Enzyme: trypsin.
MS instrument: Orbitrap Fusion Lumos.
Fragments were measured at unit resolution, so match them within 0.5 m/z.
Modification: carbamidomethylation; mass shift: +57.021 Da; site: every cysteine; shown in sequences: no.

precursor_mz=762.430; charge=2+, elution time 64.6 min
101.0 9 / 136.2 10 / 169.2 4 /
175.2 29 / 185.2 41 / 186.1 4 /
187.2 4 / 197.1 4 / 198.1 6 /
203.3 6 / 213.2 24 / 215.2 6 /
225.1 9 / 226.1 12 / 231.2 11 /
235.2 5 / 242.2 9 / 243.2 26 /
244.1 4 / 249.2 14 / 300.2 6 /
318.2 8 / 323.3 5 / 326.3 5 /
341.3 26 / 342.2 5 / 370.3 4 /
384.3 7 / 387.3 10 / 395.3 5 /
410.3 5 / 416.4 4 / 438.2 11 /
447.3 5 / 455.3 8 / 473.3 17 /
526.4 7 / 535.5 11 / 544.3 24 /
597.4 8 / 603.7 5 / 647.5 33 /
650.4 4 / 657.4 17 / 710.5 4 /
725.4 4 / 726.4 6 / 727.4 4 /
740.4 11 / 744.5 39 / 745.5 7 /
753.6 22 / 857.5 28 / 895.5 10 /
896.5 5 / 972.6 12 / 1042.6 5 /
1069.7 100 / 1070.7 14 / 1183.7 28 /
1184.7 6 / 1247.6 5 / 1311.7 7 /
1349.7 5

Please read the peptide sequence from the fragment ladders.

Precursor (2+) at m/z 762.430: neutral mass 1522.845 Da.

Beginning at water plus a proton (19.018), read the y ions from the C-terminus:
y1 175.2: +156.2 = R
y(n) 416.4: +241.2 = possibly K/Q + L/I
y(n) 473.3: +56.9 = G
y(n) 544.3: +71.0 = A
y(n) 657.4: +113.1 = L/I
y(n) 744.5: +87.1 = S
y(n) 857.5: +113.0 = L/I
y(n) 972.6: +115.1 = D
y(n) 1069.7: +97.1 = P
y(n) 1183.7: +114.0 = N
y(n) 1311.7: +128.0 = K/Q
MH+ exceeds the last y ion by 212.2, corresponding to possibly D + P, or L/I + V

b ions: N-terminus first, starting mass one proton (1.007):
b2 213.2: +212.2 = possibly D + P, or L/I + V
b3 341.3: +128.1 = K/Q
b4 455.3: +114.0 = N
b(n) 1349.7: +894.4 = an unread stretch
MH+ less water exceeds the last b ion by 156.1, corresponding to R

Result: [212.2 Da](K/Q)NPDLSLAG[241.2 Da]R, incomplete where a mass is shown. Each L may be isoleucine.

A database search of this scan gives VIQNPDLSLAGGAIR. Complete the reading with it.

212.2 = VI (calculated 212.152)
241.2 = GAI (calculated 241.143)
Whole peptide: calculated 1522.847 Da, measured 1522.845.

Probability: 99%
Peak assignments:
ion	m/z
y1	175.2
a2	185.2
b2	213.2
b3-H2O	323.3
b3	341.3
y4	416.4
b4-NH3	438.2
b4	455.3
y5	473.3
y11++ or b5-NH3	535.5
y6	544.3
y13-H2O++	647.5
b6-NH3	650.4
y7	657.4
y8-H2O	726.4
y8	744.5
y8 isotope	745.5
precursor-H2O++	753.6
y9	857.5
y10	972.6
y11	1069.7
y11 isotope	1070.7
y12	1183.7
y12 isotope	1184.7
y13	1311.7
b14	1349.7